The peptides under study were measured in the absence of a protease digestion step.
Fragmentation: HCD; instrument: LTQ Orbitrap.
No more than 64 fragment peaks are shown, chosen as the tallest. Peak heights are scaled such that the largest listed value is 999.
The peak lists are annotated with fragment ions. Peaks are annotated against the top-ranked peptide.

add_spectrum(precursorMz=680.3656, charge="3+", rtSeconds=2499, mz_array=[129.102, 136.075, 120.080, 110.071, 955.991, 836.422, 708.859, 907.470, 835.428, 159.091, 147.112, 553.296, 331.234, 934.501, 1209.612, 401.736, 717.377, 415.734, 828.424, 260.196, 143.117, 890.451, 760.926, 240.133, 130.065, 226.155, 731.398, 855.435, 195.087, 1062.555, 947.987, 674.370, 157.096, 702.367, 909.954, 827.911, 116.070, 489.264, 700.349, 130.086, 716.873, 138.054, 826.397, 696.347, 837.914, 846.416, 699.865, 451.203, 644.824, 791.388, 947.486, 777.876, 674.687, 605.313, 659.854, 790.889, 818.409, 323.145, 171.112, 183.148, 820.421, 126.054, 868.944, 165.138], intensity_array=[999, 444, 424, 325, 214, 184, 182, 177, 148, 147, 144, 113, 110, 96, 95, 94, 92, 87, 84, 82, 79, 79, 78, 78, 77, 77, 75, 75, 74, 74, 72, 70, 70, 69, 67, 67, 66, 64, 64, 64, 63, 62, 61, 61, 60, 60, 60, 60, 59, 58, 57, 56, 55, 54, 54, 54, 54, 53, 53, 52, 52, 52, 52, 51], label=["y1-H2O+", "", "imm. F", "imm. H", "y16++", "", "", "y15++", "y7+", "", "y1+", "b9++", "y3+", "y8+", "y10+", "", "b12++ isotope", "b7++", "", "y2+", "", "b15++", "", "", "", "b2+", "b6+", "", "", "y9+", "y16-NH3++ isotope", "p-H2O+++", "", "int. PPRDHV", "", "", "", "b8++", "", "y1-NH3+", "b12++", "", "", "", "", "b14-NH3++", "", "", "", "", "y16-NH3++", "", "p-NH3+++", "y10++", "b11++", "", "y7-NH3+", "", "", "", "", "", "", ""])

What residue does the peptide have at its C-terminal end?
Lysine, written K.

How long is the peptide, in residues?
The peptide is 17 residues long.

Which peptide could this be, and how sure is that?
KPPRDHVFQVNNFEALK
Certainty: 0.99
Other possibilities: none

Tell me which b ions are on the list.
b2, b6, b7, b8, b9, b11, b12 and b15.

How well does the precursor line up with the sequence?
Theoretical m/z = 680.3656, thus error = +0.1 ppm.